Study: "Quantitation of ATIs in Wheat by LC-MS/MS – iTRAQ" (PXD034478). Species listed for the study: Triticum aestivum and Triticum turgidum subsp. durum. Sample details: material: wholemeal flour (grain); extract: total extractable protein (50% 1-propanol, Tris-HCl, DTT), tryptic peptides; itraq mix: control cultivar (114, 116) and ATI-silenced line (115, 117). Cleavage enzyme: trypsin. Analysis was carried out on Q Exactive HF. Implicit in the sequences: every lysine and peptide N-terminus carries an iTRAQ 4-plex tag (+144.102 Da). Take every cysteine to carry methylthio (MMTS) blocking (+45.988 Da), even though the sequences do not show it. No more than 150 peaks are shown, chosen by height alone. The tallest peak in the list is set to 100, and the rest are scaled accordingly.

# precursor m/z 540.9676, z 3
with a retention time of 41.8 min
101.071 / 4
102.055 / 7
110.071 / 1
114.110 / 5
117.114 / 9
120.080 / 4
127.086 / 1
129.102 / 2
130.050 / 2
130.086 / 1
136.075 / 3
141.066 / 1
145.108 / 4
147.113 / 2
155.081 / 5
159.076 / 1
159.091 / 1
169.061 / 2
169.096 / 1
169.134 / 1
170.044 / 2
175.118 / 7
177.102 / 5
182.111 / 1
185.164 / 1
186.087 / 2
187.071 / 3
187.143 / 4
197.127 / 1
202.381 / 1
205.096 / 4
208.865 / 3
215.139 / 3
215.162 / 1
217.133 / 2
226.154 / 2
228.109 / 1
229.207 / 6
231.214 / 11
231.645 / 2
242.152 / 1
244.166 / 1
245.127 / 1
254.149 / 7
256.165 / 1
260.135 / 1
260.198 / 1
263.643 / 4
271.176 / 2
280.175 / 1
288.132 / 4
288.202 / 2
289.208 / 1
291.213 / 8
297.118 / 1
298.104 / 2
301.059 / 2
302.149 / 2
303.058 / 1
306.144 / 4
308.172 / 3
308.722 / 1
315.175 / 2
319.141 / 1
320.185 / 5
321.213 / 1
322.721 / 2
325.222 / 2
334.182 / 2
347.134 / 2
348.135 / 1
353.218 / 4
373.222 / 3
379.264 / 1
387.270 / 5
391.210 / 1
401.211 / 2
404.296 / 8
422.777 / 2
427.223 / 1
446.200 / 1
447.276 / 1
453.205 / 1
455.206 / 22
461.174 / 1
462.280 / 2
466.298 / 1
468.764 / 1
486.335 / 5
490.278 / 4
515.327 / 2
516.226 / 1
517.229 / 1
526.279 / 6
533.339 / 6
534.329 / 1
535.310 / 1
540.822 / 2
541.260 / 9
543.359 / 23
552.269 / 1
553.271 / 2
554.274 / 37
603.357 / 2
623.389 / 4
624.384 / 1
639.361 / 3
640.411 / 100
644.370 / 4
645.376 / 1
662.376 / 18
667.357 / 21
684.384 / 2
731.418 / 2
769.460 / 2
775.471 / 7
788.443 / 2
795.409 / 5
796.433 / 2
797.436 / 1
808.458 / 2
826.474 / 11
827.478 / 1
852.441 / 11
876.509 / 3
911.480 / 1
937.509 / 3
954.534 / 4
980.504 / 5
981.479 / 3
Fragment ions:
imm Q: 101.07
imm E: 102.06
reporter: 114.11
reporter: 117.11
internal PG-CO: 127.09
imm Y: 136.08
intact tag: 145.11
internal PG: 155.08
internal GE-CO: 159.08
internal GE-H2O: 169.06
y1: 175.12
internal QG: 186.09
internal GE: 187.07
internal PGV: 254.15
internal GVV: 256.17
y2-NH3: 271.18
a1: 280.18
y2: 288.20
y2 isotope: 289.21
b1: 308.17
internal PGVV: 353.22
y3: 387.27
b2-CH4SO: 391.21
b2: 455.21
internal PGVVI: 466.30
y9-H2O²⁺: 468.76
y4: 486.34
b3-CH4SO: 490.28
a3: 526.28
y5: 543.36
b3: 554.27
b4-CH4SO: 603.36
y6-NH3: 623.39
a4: 639.36
y6: 640.41
b4: 667.36
b5-CH4SO: 731.42
y7: 769.46
b6-CH4SO: 788.44
b5: 795.41
y8-H2O: 808.46
y8: 826.47
y8 isotope: 827.48
b6: 852.44
y9-NH3: 937.51
y9: 954.53
b7: 981.48
Sequence: YM(+15.99)VIQGEPGVVIR [firm]
Elemental formula: C70[13C]3H121N18[15N]O20S
Calculated mass: 1619.8827 Da
Precursor error: -1.1 ppm
Intensity explained: 63%
Backbone bonds with an ion: 12 of 12
Measured neutral mass: 1619.881 Da